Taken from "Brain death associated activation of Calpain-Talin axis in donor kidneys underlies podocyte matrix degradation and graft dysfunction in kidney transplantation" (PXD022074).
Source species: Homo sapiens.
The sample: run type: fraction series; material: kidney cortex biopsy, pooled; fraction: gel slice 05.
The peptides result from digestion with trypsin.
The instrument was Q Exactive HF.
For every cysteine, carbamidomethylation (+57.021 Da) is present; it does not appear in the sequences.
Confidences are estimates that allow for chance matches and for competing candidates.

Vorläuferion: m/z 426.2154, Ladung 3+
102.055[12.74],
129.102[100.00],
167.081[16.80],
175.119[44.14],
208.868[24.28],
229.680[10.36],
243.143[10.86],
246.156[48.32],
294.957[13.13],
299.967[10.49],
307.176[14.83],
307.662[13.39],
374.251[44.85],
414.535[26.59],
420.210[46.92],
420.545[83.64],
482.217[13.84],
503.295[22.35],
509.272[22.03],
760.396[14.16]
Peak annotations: 175.12 y1 | 246.16 y2 | 374.25 y3 | 503.30 y4 | 760.40 y6 | 509.27 y8(2+) | 243.14 y4-18(2+) | 307.18 y5-18(2+) | 420.21 precursor-18(3+) | 420.55 precursor-17(3+) | 102.06 E immonium
Candidates, best first:
1) QMKEEQEKAR | 0.99
Mods: none
Molecular formula: C51H89N17O19S
Calculated monoisotopic mass: 1275.6241 Da
Error: +0.2 ppm
Bonds covered: 6 of 9
Protein match: Kinesin-like protein KIF21A (KIF21A, Q7Z4S6)
Precursor neutral mass: 1275.624 Da